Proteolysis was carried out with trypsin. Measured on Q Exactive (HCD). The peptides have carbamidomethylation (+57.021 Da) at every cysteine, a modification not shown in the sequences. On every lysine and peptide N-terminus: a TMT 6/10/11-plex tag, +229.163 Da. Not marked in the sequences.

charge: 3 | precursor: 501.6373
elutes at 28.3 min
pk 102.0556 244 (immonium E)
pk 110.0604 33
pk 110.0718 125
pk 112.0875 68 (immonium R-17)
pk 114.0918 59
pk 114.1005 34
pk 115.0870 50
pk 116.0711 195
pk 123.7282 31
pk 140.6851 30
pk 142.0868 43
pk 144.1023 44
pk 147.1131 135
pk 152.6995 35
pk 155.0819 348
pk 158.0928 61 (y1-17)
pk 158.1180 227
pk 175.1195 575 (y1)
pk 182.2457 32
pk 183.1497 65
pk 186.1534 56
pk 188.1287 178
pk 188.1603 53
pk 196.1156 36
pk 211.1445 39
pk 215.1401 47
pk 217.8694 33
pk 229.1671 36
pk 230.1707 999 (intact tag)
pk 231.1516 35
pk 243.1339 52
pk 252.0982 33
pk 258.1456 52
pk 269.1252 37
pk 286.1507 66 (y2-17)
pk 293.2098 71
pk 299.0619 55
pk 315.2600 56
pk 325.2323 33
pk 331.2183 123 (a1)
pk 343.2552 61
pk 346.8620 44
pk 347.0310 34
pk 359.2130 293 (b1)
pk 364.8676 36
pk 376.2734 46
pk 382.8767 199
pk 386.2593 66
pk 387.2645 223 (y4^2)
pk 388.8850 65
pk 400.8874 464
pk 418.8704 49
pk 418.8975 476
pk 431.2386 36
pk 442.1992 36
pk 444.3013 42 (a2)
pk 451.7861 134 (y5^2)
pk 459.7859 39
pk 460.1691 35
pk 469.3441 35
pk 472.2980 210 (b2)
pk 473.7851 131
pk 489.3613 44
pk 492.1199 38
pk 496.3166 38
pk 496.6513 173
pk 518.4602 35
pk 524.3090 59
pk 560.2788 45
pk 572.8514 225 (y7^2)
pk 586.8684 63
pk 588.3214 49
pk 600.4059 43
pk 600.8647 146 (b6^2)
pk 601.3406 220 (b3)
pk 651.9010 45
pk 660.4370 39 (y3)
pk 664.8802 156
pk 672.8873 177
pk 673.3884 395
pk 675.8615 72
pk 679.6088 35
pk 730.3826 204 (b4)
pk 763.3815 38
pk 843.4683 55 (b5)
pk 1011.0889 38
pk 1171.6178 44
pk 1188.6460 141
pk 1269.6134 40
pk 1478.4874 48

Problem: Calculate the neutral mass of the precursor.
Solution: Result 1501.890 Da; calc: (m/z − 1.00728) × 3.

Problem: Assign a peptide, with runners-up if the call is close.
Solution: EIEELKQR, 99%

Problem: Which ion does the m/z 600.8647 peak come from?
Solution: The signal at m/z 600.8647 corresponds to b6^2, namely the first 6 residues (EIEELK), charge 2+.

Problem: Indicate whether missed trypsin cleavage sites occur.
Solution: 1, C-terminal to K6.